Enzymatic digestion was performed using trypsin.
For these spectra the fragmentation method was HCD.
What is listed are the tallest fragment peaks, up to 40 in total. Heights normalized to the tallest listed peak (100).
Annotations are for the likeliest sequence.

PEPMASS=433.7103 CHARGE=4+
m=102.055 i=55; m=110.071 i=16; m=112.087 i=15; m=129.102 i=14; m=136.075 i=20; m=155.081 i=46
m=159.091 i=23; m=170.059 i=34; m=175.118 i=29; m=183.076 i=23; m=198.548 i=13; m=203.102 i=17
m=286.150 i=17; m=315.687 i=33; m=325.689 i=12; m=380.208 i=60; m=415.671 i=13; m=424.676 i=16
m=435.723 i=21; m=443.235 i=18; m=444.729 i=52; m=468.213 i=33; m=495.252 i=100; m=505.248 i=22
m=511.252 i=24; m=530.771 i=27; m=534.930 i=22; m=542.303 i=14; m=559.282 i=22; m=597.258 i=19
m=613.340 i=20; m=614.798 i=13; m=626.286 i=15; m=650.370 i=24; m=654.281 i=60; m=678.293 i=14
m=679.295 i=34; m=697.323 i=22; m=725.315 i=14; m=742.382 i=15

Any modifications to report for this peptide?
None.

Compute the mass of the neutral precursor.
Neutral mass: 1730.812 Da; formula: (m/z − 1.00728) × 4.

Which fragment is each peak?
y1 (175.118), y5++ (315.687), y6++ (380.208), y7++ (444.729), y8++ (495.252), y9++ (530.771), y10++ (559.282), y13+++ (511.252), y14+++ (534.930), y2-H2O (286.150), y3-NH3 (443.235), y4-NH3 (542.303), y5-NH3 (613.340), y6-NH3 (742.382), y7-H2O++ (435.723), y11-H2O++ (614.798), b2-H2O (183.076), b5-H2O (597.258), b6-H2O (654.281), b7-H2O (725.315), a1 (102.055), Imm-R-NH3 (112.087)

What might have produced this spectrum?
EAEREGATEEAVRER (prob. 0.99)

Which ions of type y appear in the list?
y1, y5, y6, y7, y8, y9, y10, y13 and y14.